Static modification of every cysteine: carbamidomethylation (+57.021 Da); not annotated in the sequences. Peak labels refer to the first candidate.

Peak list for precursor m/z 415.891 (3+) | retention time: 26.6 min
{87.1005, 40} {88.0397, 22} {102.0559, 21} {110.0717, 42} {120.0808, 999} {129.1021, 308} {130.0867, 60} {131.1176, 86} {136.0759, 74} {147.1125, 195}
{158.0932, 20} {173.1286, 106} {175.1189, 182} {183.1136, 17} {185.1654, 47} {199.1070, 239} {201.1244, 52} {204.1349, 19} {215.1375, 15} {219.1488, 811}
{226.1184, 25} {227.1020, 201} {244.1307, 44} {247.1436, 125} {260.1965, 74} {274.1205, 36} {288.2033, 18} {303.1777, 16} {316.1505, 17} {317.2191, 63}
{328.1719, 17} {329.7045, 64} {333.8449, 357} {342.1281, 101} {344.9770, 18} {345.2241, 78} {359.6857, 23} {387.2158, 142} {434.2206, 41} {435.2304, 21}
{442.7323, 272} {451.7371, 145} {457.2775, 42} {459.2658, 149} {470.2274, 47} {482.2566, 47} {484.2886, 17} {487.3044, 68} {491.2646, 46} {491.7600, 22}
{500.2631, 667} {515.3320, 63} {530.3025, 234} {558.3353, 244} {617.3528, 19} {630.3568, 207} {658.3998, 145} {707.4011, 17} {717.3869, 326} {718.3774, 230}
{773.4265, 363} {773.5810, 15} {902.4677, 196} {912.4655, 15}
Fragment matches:
imm F: 120.08
a2: 219.15
y9^2: 500.26
y7: 773.43
y9^3: 333.84
y8-18^2: 442.73
int(PE-28): 199.11
y5: 530.30
int(PE): 227.10
y8: 902.47
y1: 175.12
y4: 459.27
y8^2: 451.74
y6: 658.40
y7^2: 387.22
b2: 247.14
int(PED): 342.13
y3: 345.22
y6^2: 329.70
int(PEDK): 470.23
int(DK): 244.13
imm D: 88.04
imm E: 102.06
y1-17: 158.09
y2: 288.20
Best candidate: FVPEDKANGLR
Certainty: very strong
PTMs: none; Formula: C55H88N16O17; Calculated mass: 1244.6513 Da; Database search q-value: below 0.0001; Source protein: Uncharacterized protein (A0A7M7Q3P4); Residues: 1254-1264; Protein's organism: Nasonia vitripennis

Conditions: Taxon: Nasonia vitripennis. Peptides were produced with trypsin as the protease. Instrument of acquisition: Q Exactive HF.